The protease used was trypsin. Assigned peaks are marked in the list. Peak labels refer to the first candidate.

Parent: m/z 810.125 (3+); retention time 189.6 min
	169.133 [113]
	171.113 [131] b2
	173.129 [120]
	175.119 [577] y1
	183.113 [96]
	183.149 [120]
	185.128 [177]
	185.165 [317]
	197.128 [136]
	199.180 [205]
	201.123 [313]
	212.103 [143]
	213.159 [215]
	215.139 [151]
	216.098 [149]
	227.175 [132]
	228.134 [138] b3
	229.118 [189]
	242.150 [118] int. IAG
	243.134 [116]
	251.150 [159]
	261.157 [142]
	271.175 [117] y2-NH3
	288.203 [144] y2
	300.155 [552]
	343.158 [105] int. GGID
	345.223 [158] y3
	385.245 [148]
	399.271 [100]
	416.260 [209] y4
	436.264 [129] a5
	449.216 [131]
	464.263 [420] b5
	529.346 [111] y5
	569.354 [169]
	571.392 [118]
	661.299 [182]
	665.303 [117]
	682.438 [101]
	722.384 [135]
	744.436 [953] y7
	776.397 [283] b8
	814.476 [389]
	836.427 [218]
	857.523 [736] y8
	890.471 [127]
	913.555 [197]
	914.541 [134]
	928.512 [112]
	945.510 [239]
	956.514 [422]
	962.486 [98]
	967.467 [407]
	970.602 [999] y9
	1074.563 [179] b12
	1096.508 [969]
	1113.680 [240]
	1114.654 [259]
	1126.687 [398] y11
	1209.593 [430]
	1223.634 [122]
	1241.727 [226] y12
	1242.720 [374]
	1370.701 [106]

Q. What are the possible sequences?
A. GLGHVPSQIAGGIDGVLLSQLAGLR (99%)

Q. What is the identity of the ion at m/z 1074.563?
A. The ion b12 accounts for m/z 1074.563: the first 12 residues (GLGHVPSQIAGG), charge 1+.

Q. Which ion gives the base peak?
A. That peak, m/z 970.602, is y9: the last 9 residues (LLSQLAGLR), charge 1+.

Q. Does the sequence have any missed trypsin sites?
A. None were missed.

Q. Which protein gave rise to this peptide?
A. TIR domain-containing protein (A0A5K4F3K7), residues 331 to 355.